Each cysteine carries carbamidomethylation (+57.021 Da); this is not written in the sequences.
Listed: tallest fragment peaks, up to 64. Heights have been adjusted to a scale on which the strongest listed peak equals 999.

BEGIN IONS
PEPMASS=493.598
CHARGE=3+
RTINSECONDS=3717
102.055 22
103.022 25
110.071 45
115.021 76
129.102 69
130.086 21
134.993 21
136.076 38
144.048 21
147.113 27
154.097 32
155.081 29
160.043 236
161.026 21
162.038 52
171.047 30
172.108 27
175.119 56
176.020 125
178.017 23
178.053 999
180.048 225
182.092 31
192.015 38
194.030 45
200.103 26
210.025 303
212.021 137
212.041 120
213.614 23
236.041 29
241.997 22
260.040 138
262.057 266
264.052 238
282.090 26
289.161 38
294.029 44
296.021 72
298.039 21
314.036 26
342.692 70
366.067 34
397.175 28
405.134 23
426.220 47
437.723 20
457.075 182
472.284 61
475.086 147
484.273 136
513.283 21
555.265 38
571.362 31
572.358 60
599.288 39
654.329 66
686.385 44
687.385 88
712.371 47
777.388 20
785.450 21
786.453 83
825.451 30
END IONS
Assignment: VDRNNLLVEHGGR [90%]
Molecular formula: C61H103N23O20 | Matched intensity: 9% | Bonds covered: 7 of 12 | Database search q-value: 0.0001 | From protein: BcDNA.GH08860 (Tps1, Q9Y119) | Protein positions: 256-268 | Observed mass: 1477.772 Da | Order not shown by the fragments: V1-N5
Explained peaks: 102.06 is immonium E | 110.07 is immonium H | 175.12 is y1+ | 213.61 is y4++ | 289.16 is y3+ | 426.22 is y4+ | 555.27 is y5+ | 599.29 is b5+ | 654.33 is y6+ | 712.37 is b6+ | 825.45 is b7+

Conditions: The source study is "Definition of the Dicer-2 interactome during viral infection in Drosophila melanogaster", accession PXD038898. Taxon: Drosophila melanogaster. Experimental condition: material: whole adult flies; extract: anti-GFP immunoprecipitate. Protease for the digest: trypsin. Mass spectrometer used: Q Exactive.